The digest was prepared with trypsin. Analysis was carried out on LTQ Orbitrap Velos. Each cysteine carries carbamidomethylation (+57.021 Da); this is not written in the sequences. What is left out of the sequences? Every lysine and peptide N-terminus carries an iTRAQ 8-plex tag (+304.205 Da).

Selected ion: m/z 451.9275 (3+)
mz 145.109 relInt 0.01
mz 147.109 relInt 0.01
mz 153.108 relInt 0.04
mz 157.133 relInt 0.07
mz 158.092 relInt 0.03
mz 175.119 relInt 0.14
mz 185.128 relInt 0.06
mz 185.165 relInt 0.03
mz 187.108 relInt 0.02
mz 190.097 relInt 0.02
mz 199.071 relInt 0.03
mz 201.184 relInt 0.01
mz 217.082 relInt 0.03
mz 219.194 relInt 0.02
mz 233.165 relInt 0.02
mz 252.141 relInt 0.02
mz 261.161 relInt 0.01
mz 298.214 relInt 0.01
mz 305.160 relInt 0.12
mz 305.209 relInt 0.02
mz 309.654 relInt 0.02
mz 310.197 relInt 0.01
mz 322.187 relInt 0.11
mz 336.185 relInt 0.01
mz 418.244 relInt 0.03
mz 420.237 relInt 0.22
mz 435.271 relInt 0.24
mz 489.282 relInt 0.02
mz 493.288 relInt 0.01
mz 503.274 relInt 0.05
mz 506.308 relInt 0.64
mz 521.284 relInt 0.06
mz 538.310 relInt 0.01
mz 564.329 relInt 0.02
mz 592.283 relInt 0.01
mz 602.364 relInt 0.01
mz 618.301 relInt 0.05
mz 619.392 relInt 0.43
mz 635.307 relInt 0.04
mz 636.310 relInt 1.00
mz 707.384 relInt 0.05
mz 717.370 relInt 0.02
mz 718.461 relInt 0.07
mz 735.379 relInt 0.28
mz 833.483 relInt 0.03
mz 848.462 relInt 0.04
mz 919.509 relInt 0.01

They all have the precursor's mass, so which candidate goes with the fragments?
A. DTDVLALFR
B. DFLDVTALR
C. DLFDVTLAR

Choose A, DTDVLALFR.

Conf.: confident
Assigned peaks: 157.133 int(LA-CO), 158.092 y_1-NH3, 175.119 y_1, 185.128 int(LA), 199.071 int(TD-H2O), 217.082 int(TD), 233.165 int(LF-CO), 261.161 int(LF), 298.214 int(LAL), 305.160 y_2-NH3, 305.209 cleaved tag, 310.197 y_5(2+), 322.187 y_2, 418.244 y_3-NH3, 420.237 b_1, 435.271 y_3, 489.282 y_4-NH3, 493.288 a_2, 503.274 b_2-H2O, 506.308 y_4, 521.284 b_2, 602.364 y_5-NH3, 618.301 b_3-H2O, 619.392 y_5, 636.310 b_3, 707.384 a_4, 717.370 b_4-H2O, 718.461 y_6, 735.379 b_4, 833.483 y_7, 848.462 b_5, 919.509 b_6